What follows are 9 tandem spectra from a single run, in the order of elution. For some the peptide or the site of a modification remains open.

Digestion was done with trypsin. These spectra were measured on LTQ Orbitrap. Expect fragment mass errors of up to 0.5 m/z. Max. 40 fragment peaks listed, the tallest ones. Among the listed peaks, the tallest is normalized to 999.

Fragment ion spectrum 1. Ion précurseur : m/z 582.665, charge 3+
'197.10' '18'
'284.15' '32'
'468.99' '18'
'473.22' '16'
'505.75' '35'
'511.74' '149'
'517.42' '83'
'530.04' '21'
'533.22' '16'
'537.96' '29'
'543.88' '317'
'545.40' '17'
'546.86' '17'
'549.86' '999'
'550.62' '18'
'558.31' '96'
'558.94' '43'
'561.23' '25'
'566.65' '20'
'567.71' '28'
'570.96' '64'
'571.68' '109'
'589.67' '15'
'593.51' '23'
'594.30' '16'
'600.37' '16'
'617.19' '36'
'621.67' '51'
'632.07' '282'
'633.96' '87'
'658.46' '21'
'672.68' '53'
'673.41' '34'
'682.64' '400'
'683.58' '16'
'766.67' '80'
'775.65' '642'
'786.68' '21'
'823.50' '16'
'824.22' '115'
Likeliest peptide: unknown

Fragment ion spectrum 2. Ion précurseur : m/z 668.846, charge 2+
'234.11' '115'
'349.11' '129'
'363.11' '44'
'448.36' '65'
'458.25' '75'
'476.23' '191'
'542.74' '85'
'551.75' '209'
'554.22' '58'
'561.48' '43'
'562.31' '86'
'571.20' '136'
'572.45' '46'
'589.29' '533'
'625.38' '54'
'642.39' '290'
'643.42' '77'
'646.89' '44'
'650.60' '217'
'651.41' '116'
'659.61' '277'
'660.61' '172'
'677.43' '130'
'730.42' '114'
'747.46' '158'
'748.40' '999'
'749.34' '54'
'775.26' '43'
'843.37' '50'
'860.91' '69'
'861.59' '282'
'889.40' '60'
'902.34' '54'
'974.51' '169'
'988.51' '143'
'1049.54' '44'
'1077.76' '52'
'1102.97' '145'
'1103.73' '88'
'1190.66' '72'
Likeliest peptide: SFQLLAN(+0.98)NVDSK
Certainty: 95%
Assignments: 234.11 is y2; 349.11 is y3; 562.31 is y5; 677.43 is y6; 748.40 is y7; 861.59 is y8; 974.51 is y9; 551.75 is y10 2+; 625.38 is y11 2+; 363.11 is b3; 476.23 is b4; 589.29 is b5; 775.26 is b7; 889.40 is b8; 988.51 is b9; 1190.66 is b11; 730.42 is y7-H2O; 843.37 is y8-H2O; 458.25 is b4-H2O; 571.20 is b5-H2O; 572.45 is b5-NH3; 642.39 is b6-H2O; 561.48 is a5; 747.46 is a7; 749.34 is y7 M+1

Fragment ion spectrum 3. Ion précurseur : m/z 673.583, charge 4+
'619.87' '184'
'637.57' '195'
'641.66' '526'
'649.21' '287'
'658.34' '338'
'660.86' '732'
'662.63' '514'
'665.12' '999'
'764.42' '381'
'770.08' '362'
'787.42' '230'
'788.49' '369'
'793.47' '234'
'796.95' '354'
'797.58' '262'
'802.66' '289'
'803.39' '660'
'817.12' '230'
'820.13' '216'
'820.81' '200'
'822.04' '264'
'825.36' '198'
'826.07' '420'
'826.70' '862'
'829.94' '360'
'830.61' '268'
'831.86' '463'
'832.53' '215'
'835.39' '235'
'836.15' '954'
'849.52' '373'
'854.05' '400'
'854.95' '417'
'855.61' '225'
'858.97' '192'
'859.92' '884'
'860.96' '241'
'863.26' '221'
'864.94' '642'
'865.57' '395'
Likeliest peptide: unidentified

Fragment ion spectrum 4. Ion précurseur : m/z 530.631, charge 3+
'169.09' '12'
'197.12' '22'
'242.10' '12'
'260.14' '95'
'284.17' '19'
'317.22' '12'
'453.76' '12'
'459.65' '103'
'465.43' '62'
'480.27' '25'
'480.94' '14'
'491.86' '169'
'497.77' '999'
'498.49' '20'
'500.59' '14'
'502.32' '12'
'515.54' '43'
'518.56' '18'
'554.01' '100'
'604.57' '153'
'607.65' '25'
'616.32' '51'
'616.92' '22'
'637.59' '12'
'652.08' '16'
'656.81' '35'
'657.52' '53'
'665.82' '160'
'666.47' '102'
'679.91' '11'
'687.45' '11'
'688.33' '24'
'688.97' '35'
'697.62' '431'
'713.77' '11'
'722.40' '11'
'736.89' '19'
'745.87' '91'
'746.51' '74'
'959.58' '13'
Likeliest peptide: VPWTFGGGTK(+57.02)LEIK
Certainty: 80%
Other contenders: VPWTFGGGTKLE(+57.02)IK 10%
The peaks do not settle the modification site.
Assignments (first sequence): 260.14 is y2; 959.58 is y9; 480.27 is y9 2+; 554.01 is y10 2+; 604.57 is y11 2+; 697.62 is y12 2+; 465.43 is y12 3+; 745.87 is y13 2+; 497.77 is y13 3+; 197.12 is b2; 688.33 is b6; 665.82 is b12 2+; 491.86 is y13-H2O 3+; 656.81 is b12-H2O 2+; 459.65 is y12-H2O 3+ or y12-NH3 3+

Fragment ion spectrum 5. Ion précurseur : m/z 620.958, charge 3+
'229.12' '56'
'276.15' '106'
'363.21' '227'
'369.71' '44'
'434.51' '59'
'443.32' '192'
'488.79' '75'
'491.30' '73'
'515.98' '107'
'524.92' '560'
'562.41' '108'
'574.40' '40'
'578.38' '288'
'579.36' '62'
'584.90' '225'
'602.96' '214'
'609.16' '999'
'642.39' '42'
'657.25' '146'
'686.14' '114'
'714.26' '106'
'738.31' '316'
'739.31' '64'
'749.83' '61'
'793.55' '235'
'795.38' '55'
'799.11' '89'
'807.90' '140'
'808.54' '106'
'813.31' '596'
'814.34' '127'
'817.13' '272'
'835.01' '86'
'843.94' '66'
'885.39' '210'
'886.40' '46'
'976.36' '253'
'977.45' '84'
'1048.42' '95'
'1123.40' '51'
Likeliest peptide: VEAED(+14.02)VGVYYC(+57.02)MQQR
Certainty: 65%
Other contenders: VEAE(+14.02)DVGVYYC(+57.02)MQQR 20%; another sequence or form 15%
The peaks do not settle the modification site.
Assignments (first sequence): 885.39 is y6; 443.32 is y6 2+; 1048.42 is y7; 524.92 is y7 2+; 574.40 is y8 2+; 602.96 is y9 2+; 817.13 is y13 2+; 229.12 is b2; 657.25 is b6; 714.26 is b7; 813.31 is b8; 976.36 is b9; 488.79 is b9 2+; 843.94 is b14 2+; 807.90 is y13-H2O 2+; 795.38 is b8-H2O; 835.01 is b14-H2O 2+; 814.34 is b8 M+1; 886.40 is y6 M+1; 977.45 is b9 M+1

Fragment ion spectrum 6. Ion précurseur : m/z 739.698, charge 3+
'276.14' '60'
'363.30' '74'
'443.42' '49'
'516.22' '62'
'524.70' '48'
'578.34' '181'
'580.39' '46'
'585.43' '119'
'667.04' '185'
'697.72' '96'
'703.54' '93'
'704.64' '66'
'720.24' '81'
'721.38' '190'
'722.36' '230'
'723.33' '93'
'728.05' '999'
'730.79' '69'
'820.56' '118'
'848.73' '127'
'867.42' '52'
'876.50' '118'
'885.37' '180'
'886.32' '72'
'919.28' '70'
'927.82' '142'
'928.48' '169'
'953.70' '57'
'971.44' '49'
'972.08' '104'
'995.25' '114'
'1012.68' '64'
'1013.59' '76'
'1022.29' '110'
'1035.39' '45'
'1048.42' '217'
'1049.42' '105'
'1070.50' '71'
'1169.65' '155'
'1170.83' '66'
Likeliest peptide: ISRVEAED(+14.02)VGVYYC(+57.02)MQQR
Certainty: 10%
Other contenders: ISR(+14.02)VEAEDVGVYYC(+57.02)MQQR 10%; ISRVE(+14.02)AEDVGVYYC(+57.02)MQQR 10%; ISRVEAE(+14.02)DVGVYYC(+57.02)MQQR 10%; another sequence or form 60%
The peaks do not settle the modification site.
Assignments (first sequence): 722.36 is y5; 885.37 is y6; 443.42 is y6 2+; 1048.42 is y7; 524.70 is y7 2+; 1013.59 is b9; 1070.50 is b10; 1169.65 is b11; 667.04 is b12 2+; 1022.29 is b17 2+; 867.42 is y6-H2O; 585.43 is b5 or b11 2+; 723.33 is y5 M+1; 886.32 is y6 M+1; 1049.42 is y7 M+1; 1170.83 is b11 M+1

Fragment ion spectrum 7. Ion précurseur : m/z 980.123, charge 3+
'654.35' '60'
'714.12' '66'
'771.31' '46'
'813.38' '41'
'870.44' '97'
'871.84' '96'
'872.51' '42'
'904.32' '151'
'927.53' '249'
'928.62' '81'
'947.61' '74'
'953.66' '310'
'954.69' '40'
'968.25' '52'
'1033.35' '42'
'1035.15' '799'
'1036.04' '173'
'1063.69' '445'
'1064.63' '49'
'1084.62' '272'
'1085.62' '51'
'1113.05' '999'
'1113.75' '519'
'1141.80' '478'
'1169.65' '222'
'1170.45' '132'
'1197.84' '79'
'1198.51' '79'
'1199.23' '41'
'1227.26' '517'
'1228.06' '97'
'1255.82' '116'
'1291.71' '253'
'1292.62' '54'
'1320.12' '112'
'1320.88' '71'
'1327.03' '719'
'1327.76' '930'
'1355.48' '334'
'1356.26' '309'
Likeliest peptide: VE(+57.02)AEDLGVYYC(+57.02)FQGSHVPYTFGGGTK
Certainty: 25%
Other contenders: VEAE(+57.02)DLGVYYC(+57.02)FQGSHVPYTFGGGTK 10%; another sequence or form 65%
The peaks do not settle the modification site.
Assignments (first sequence): 927.53 is y9; 654.35 is y13 2+; 871.84 is y16 2+; 953.66 is y17 2+; 1035.15 is y18 2+; 1084.62 is y19 2+; 1113.05 is y20 2+; 1169.65 is y21 2+; 1227.26 is y22 2+; 1291.71 is y23 2+; 1327.03 is y24 2+; 771.31 is b7; 870.44 is b8; 1033.35 is b9; 813.38 is y8-NH3; 928.62 is y9 M+1

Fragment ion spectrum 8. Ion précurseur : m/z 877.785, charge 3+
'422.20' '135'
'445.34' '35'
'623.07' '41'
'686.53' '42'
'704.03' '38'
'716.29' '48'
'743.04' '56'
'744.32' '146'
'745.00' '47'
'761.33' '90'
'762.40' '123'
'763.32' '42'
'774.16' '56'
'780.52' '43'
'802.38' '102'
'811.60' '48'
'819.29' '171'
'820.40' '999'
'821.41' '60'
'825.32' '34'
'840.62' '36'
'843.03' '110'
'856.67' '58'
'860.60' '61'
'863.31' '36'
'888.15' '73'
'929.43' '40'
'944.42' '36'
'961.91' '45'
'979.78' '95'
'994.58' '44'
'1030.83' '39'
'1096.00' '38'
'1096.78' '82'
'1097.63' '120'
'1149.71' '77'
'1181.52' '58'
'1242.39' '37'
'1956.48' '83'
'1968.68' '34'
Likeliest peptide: unidentified

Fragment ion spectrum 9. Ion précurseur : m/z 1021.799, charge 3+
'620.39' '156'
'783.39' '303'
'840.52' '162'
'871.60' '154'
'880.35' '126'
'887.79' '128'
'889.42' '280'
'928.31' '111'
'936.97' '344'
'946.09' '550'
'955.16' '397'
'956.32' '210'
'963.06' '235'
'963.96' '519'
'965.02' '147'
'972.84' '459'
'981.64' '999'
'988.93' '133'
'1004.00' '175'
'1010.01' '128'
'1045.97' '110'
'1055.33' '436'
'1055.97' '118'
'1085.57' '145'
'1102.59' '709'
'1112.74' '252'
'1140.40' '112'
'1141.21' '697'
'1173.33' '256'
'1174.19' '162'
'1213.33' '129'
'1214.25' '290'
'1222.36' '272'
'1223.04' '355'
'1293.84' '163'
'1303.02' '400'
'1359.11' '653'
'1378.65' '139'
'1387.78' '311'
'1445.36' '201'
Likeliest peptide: STGTGFVLFASHEDAADALAFN(+0.98)GYC(+57.02)LGDR
Certainty: 90%
Assignments: 620.39 is y5; 783.39 is y6; 840.52 is y7; 955.16 is y8; 1102.59 is y9; 1173.33 is y10; 887.79 is y24 3+; 889.42 is b18 2+; 946.09 is b19 2+; 1055.33 is b21 2+; 1112.74 is b22 2+; 1141.21 is b23 2+; 1223.04 is b24 2+; 1303.02 is b25 2+; 1387.78 is b27 2+; 1445.36 is b28 2+; 1085.57 is y9-NH3; 880.35 is b18-H2O 2+; 936.97 is b19-H2O 2+; 1045.97 is b21-H2O 2+; 1293.84 is b25-H2O 2+; 1378.65 is b27-H2O 2+; 981.64 is b10 or b20 2+; 1359.11 is y25 2+ or b26 2+; 956.32 is y8 M+1; 1174.19 is y10 M+1